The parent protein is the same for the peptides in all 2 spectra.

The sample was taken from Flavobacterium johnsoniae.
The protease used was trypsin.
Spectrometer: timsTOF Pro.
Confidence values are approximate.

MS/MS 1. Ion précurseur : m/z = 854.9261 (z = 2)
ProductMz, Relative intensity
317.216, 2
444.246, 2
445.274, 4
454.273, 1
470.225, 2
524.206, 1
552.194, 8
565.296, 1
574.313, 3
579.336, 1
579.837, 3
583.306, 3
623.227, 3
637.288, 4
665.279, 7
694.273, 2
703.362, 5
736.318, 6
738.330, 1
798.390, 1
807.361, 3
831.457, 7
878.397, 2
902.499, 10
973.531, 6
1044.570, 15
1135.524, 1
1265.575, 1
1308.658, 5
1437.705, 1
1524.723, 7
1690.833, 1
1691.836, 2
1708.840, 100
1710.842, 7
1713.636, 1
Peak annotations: y3 (317.216); y5 (445.274); a5 (524.206); b5 (552.194); y6 (574.313); y12^2 (579.336); a6 (637.288); b6 (665.279); y7 (703.362); b7 (736.318); y16^2 (798.390); b8 (807.361); y8 (831.457); b9 (878.397); y9 (902.499); y10 (973.531); y11 (1044.570); b11 (1135.524); y13 (1308.658); y14 (1437.705); y15 (1524.723); parent (1708.840)
ID: LASEC(triox)LAAAKEEGAAVK (probable, 90%)

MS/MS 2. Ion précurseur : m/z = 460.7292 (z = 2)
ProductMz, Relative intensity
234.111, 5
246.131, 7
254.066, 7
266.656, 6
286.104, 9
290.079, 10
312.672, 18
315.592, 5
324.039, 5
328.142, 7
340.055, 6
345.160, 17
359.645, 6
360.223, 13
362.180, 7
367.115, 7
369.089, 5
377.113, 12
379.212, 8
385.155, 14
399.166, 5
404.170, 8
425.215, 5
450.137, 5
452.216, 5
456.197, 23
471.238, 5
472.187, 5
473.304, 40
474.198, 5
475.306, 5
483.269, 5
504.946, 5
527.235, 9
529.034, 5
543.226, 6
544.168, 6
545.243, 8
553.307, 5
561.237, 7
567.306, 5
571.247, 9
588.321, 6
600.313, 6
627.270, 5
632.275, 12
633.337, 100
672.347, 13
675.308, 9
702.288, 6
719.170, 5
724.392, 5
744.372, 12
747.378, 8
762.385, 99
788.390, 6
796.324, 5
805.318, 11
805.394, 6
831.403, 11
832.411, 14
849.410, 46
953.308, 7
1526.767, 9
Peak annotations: internal-EC(cam) (290.079); internal-C(cam)LA (345.160); y4 (360.223); internal-SEC(cam) (377.113); y8^2 (425.215); parent-NH3^2 (452.216); y5 (473.304); b5-H2O (543.226); b5 (561.237); b6 (632.275); y6 (633.337); y7-H2O (744.372); y7 (762.385); y8-H2O (831.403); y8 (849.410)
ID: ASEC(cam)LAAAK (secure, 99%)

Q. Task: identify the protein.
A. Small ribosomal subunit protein uS7 (rpsG, A5FMY4).

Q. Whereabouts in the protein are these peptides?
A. LASECLAAAKEEGAAVK (122-138), ASECLAAAK (123-131).

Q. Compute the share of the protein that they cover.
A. Coverage = 17/158 residues = 11%.